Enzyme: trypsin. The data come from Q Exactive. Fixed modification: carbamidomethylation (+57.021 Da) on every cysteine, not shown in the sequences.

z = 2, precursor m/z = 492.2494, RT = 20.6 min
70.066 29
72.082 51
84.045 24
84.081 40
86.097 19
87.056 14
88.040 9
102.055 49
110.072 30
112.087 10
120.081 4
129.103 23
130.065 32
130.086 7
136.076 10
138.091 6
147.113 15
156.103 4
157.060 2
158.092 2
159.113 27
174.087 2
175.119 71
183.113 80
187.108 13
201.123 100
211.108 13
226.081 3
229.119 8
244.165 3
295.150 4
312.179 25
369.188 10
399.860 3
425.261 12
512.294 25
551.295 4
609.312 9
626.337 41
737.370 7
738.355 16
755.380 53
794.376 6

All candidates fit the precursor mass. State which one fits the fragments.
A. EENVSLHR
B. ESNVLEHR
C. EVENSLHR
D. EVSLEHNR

Result: C, EVENSLHR.

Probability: 0.99
Annotated peaks:
mz,ion
175.119,y(1) +R
312.179,y(2) +H
425.261,y(3) +L
512.294,y(4) +S
626.337,y(5) +N
755.380,y(6) +E
229.119,b(2) +EV
158.092,y(1)-NH3
295.150,y(2)-NH3
609.312,y(5)-NH3
737.370,y(6)-H2O
738.355,y(6)-NH3
369.188,y(6)-H2O++
211.108,b(2)-H2O
102.055,a(1)
201.123,a(2)
72.082,imm(V)
84.045,imm(E-H2O)
86.097,imm(L/I)
87.056,imm(N)
110.072,imm(H)
112.087,imm(R-NH3)